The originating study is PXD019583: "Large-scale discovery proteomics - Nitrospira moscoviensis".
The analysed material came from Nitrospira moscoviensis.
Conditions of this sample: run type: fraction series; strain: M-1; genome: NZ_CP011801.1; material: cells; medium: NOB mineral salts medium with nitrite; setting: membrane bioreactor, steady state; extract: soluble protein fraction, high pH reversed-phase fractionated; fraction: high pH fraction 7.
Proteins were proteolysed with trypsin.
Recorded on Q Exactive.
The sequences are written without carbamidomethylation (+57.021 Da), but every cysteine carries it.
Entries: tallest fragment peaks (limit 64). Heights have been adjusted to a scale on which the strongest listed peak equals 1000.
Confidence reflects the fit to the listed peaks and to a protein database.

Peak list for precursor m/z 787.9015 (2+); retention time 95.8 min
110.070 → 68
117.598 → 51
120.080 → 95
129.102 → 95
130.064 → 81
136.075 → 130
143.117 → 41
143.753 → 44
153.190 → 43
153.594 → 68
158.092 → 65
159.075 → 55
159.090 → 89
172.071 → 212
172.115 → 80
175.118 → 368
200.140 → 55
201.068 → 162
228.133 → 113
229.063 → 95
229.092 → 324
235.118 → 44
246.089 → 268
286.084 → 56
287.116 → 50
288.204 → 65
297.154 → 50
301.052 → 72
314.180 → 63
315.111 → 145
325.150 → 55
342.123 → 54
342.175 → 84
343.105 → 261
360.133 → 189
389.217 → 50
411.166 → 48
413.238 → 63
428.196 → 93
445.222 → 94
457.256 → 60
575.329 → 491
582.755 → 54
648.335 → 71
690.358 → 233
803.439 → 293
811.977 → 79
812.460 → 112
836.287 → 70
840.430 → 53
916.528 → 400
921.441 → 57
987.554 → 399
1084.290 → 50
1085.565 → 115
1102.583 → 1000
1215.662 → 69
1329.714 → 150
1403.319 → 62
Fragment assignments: y1 at 175.118, y2 at 288.204, y4 at 575.329, y5 at 690.358, y6 at 803.439, y7 at 916.528, y8 at 987.554, y9 at 1102.583, y10 at 1215.662, y12 at 1329.714, b2 at 246.089, b4 at 360.133, y1-17 at 158.092, y3-17 at 457.256, y9-17 at 1085.565, b2-17 at 229.063, b3-17 at 286.084, b4-18 at 342.123, b4-17 at 343.105, internal NG at 172.071, internal GGI at 228.133, internal NGG at 229.092, internal NGGI at 342.175, internal IN[+0.9840]AL at 413.238, imm(W) at 159.090
Potential peptides:
  MNGGIN[+0.9840]ALLDTWIR (confidence 99%)
Mods: deamidation on N6 | Precursor mass error: -2.4 ppm | Matched intensity: 69% | Bond coverage: 10 of 13